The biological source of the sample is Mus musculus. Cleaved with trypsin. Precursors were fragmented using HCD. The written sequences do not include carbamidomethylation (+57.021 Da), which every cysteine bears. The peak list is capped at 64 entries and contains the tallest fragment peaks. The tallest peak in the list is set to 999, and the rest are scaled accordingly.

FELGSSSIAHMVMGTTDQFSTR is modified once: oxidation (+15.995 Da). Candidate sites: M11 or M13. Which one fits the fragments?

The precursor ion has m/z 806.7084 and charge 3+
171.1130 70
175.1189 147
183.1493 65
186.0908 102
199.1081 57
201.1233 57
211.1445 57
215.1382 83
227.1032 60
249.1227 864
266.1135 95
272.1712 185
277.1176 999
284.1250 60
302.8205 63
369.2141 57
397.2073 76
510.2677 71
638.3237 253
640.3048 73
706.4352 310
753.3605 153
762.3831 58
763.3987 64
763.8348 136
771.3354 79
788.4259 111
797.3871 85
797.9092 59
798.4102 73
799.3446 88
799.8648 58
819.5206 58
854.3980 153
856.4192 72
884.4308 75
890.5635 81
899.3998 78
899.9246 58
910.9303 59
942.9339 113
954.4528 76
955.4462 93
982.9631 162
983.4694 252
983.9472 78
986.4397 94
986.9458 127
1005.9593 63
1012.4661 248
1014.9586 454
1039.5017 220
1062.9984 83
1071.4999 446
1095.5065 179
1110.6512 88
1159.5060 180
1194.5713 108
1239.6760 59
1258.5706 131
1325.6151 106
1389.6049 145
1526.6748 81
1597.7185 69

The modification must be on M13, not on M11, to fit y10 at 1159.5060 and y11 at 1258.5706. The modification sits at M13, so the peptide is FELGSSSIAHMVM[Oxidation]GTTDQFSTR.

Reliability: very strong, 99%
Fragment annotation:
- 175.1189: y1
- 510.2677: y4
- 638.3237: y5
- 753.3605: y6
- 854.3980: y7
- 955.4462: y8
- 1012.4661: y9
- 1159.5060: y10
- 1258.5706: y11
- 1389.6049: y12
- 1526.6748: y13
- 763.8348: y13++
- 1597.7185: y14
- 799.3446: y14++
- 899.3998: y16++
- 942.9339: y17++
- 986.4397: y18++
- 1014.9586: y19++
- 1071.4999: y20++
- 277.1176: b2
- 1095.5065: y10-CH4SO
- 1194.5713: y11-CH4SO
- 1325.6151: y12-CH4SO
- 910.9303: y17-CH4SO++
- 954.4528: y18-CH4SO++
- 982.9631: y19-CH4SO++
- 1005.9593: y19-H2O++
- 1039.5017: y20-CH4SO++
- 1062.9984: y20-NH3++
- 249.1227: a2
- 171.1130: int. LG
- 201.1233: int. SI
- 983.4694: y19-CH4SO++ isotope
- 986.9458: y18++ isotope